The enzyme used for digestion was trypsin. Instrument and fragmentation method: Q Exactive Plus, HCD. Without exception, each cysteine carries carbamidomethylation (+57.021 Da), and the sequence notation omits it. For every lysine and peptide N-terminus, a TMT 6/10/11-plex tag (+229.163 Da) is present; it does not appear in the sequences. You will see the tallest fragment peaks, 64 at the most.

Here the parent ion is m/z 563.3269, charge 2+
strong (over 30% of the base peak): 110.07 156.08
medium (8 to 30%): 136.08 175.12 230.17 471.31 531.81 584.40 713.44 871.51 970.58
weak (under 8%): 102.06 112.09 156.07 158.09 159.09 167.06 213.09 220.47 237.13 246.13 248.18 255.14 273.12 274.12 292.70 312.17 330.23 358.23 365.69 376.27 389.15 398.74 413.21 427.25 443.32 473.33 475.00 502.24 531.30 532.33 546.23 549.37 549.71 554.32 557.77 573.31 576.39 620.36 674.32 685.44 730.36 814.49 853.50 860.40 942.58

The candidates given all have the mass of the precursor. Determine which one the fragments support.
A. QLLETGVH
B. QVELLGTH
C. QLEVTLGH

It's A: QLLETGVH. Matches (b and y ions) = 11 for A, 3 for B and 4 for C.

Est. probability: 99%
Annotation: y1 at 156.08; immonium H at 110.07; b6 at 871.51; b7 at 970.58; tag ion at 230.17; b4 at 713.44; b2 at 471.31; b3 at 584.40; b1 at 358.23; a7 at 942.58; y2 at 255.14; precursor-H2O(2+) at 554.32; b5 at 814.49; y4 at 413.21; b6-H2O at 853.50; y3 at 312.17; immonium E at 102.06; y2-H2O at 237.13; a4 at 685.44; a1 at 330.23; a2 at 443.32